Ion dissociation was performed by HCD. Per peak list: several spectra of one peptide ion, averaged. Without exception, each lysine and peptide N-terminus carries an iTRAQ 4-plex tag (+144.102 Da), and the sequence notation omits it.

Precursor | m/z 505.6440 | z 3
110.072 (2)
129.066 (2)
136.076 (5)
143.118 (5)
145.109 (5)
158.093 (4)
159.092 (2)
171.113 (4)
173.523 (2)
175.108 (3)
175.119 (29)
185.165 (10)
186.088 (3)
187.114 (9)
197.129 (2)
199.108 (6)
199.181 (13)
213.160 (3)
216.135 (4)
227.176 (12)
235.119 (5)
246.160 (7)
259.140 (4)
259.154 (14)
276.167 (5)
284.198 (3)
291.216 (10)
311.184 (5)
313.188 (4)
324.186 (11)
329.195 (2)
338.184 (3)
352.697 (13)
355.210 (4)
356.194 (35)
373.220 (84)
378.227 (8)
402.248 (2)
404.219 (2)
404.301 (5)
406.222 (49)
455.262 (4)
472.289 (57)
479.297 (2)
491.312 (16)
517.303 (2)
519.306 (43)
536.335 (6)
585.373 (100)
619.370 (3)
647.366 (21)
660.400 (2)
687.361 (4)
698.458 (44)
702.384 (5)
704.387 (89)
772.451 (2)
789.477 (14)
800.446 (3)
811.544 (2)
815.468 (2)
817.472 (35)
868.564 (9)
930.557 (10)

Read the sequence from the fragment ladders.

The precursor has m/z 505.6440 and charge 3+, which gives a neutral mass of 1513.910 Da.

Starting from water plus a proton (19.018), the y series reads from the C-terminus:
y1 175.119: +156.101 = R
y2 276.167: +101.048 = T
y3 373.220: +97.053 = P
y4 472.289: +99.069 = V
y5 585.373: +113.084 = L/I
y6 698.458: +113.085 = L/I
y7 811.544: +113.086 = L/I
y8 868.564: +57.020 = G
Gap from the last y ion to MH+: 646.35 = a gap, not read here

b ladder from the N-terminus, baseline proton = 1.007:
b1 259.154: +258.147 = N with the terminal +144.10
b2 406.222: +147.068 = F
b3 519.306: +113.084 = L/I
b4 647.366: +128.060 = Q
b5 704.387: +57.021 = G
b6 817.472: +113.085 = L/I
b7 930.557: +113.085 = L/I

Match = NFIQGLILVPTR, mass (calc.) = 1513.910 Da. The ladders do not distinguish L from I.

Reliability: very strong
Identified fragments: 585.373 y5; 704.387 b5; 373.220 y3; 472.289 y4; 406.222 b2; 698.458 y6; 519.306 b3; 817.472 b6; 356.194 y3-NH3; 175.119 y1; 647.366 b4; 491.312 a3; 259.154 b1; 789.477 a6; 199.181 internal LI-CO; 227.176 internal LI; 930.557 b7; 185.165 internal LV-CO; 868.564 y8; 187.114 y3++; 378.227 a2; 199.108 internal PT; 143.118 internal GL-CO; 276.167 y2; 145.109 cleaved tag; 171.113 internal GL; 455.262 y4-NH3; 259.140 y2-NH3; 158.093 y1-NH3; 687.361 b5-NH3; 355.210 y3-H2O; 213.160 internal LV; 186.088 internal QG; 619.370 a4; 284.198 internal GLI; 800.446 b6-NH3; 811.544 y7; 197.129 internal VP